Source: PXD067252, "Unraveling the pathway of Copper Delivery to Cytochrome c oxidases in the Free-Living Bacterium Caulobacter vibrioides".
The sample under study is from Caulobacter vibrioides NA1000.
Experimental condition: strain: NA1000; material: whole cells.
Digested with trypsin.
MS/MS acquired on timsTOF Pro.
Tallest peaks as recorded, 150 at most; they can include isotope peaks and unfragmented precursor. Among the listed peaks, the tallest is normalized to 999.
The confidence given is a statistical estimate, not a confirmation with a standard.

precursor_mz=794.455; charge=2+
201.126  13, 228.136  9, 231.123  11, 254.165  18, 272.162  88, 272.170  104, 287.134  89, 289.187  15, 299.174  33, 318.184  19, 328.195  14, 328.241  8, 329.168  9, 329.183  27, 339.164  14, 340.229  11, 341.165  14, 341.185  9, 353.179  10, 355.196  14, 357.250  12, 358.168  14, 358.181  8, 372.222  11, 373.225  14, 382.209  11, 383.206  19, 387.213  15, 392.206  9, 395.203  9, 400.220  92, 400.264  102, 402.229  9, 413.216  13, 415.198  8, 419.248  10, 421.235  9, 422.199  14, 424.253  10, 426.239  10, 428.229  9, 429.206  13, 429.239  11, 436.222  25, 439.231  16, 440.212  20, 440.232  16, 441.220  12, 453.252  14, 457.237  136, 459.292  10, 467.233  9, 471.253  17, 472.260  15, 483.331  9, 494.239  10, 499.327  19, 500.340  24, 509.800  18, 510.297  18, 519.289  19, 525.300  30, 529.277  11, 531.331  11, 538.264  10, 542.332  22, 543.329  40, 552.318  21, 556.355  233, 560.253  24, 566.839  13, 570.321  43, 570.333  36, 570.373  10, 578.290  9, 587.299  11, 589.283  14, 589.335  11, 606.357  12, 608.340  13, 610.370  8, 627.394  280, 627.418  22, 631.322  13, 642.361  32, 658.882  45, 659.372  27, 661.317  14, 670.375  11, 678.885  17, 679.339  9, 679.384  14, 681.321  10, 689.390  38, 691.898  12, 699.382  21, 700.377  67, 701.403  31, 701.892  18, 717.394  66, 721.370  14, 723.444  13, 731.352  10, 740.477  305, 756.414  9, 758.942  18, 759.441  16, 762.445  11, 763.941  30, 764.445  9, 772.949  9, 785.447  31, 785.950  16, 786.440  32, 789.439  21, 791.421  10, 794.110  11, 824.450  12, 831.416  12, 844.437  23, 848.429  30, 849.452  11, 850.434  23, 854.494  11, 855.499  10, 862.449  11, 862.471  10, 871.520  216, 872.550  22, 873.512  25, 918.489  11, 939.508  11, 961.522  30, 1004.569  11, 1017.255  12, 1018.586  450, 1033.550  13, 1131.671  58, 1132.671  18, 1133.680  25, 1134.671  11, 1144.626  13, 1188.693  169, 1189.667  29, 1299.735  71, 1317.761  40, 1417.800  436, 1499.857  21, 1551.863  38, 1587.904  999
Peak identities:
* 228.136 = int. AGV
* 272.162 = b3
* 272.170 = y2
* 287.134 = int. TQG
* 299.174 = int. QGI
* 318.184 = int. GIF
* 329.183 = int. VTQ
* 372.222 = a4
* 382.209 = b4-H2O
* 400.220 = b4
* 400.264 = y3
* 439.231 = b5-H2O
* 440.212 = b5-NH3
* 441.220 = b5-NH3+i
* 457.237 = b5
* 499.327 = y4
* 509.800 = y9²⁺
* 510.297 = y9²⁺+i
* 542.332 = a6
* 552.318 = b6-H2O
* 556.355 = y5
* 570.321 = b6
* 610.370 = y6-NH3
* 627.394 = y6
* 658.882 = b13²⁺
* 699.382 = b7-H2O
* 700.377 = b7-NH3
* 717.394 = b7
* 723.444 = y7-NH3
* 740.477 = y7
* 758.942 = y14²⁺
* 759.441 = y14²⁺+i
* 785.447 = parent-H2O²⁺
* 785.950 = parent-H2O²⁺+i
* 831.416 = b8-NH3
* 848.429 = b8
* 854.494 = y8-NH3
* 855.499 = y8-NH3+i
* 871.520 = y8
* 961.522 = b9
* 1018.586 = y9
* 1131.671 = y10
* 1132.671 = y10+i
* 1133.680 = y10+2i
* 1188.693 = y11
* 1299.735 = b13-NH3
* 1417.800 = y13
* 1499.857 = y14-NH3
* 1587.904 = parent
Suggested sequence: AVTQGIFMLAGVKPR
How sure: 99%
Formula: C72H122N20O18S; Matched intensity: 75%; Bond coverage: 13 of 14; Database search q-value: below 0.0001; Source protein: NAD(P)H-quinone reductase (CCNA_00279, A0A0H3C375); Position in protein: 151-165; Protein's organism: Caulobacter vibrioides; Residues the ladder does not order: P14-R15